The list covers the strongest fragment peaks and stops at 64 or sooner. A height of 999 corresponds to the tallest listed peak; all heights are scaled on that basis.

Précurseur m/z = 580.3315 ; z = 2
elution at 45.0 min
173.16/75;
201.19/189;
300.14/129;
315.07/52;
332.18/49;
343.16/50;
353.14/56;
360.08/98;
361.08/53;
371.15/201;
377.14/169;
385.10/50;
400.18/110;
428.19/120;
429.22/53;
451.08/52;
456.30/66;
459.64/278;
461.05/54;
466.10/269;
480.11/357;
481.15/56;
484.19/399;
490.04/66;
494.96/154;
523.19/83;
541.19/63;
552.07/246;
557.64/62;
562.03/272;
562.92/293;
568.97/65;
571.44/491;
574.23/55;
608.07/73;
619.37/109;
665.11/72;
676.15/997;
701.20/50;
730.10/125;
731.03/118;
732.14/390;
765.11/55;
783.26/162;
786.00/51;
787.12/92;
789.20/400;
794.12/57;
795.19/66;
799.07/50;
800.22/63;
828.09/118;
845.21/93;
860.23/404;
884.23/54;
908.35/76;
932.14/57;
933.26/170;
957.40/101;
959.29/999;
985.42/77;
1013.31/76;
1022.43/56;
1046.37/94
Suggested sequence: TVVAIGEITEK (prob. 0.99)
Elemental formula: C51H90N12O18
Theoretical neutral mass: 1158.6496 Da
Error: -1.0 ppm
Bonds covered: 9 of 10
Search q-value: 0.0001
Observed mass: 1158.648 Da
Residues the ladder does not order: T1-V2
Explained peaks: a2 (173.16), b2 (201.19), b3 (300.14), a4 (343.16), b4-H2O (353.14), y3-NH3 (360.08), b4 (371.15), y3 (377.14), b5-H2O (466.10), y9++ (480.11), b5 (484.19), y4 (490.04), b6-H2O (523.19), b6 (541.19), parent-H2O++ (571.44), y5 (619.37), y6 (676.15), b8 (783.26), y7 (789.20), y8 (860.23), b9 (884.23), y9 (959.29), a10 (985.42), b10 (1013.31)

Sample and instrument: The protein sample was treated with trypsin for digestion. Fragmentation was carried out by CID, with Orbitrap Fusion Lumos as the instrument. Fragment m/z values are accurate only to about 0.5.